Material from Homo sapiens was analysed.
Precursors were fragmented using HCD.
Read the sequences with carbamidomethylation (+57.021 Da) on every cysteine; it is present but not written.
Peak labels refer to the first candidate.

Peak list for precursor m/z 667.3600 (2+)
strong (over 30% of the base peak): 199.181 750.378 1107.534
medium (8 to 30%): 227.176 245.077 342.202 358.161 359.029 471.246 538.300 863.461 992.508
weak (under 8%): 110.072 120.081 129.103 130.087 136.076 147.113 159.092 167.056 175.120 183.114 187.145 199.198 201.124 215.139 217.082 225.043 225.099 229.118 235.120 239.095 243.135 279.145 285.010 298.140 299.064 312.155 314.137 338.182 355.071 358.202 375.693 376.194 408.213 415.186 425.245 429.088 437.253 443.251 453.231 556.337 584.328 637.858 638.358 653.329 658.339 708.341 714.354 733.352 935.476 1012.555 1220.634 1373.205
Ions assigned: y1 +R 175.120; y2 +Y 338.182; y3 +V 437.253; y4 +T 538.300; y5 +D 653.329; y6 +P 750.378; y6^2 375.693; y7 +L 863.461; y8 +E 992.508; y9 +D 1107.534; y10 +L 1220.634; b2 +LL 227.176; b3 +D 342.202; b4 +E 471.246; b5 +L 584.328; y6-NH3 733.352; b4-H2O 453.231; a2 199.181; a4 443.251; a5 556.337; precursor-H2O^2 658.339; int. TV-H2O 183.114; int. TV 201.124; int. EL-CO 215.139; int. DT 217.082; int. LD 229.118; int. EL 243.135; int. DE 245.077; int. PDT 314.137; int. LDE 358.161; immonium Y 136.076
Putative IDs: {"LLDELPDTVYR": "very likely, 90%"}
Modifications: none
Calculated monoisotopic mass: 1332.6925 Da
Matched intensity: 79%
Protein's organism: Homo sapiens
Residues whose order the peaks leave open: none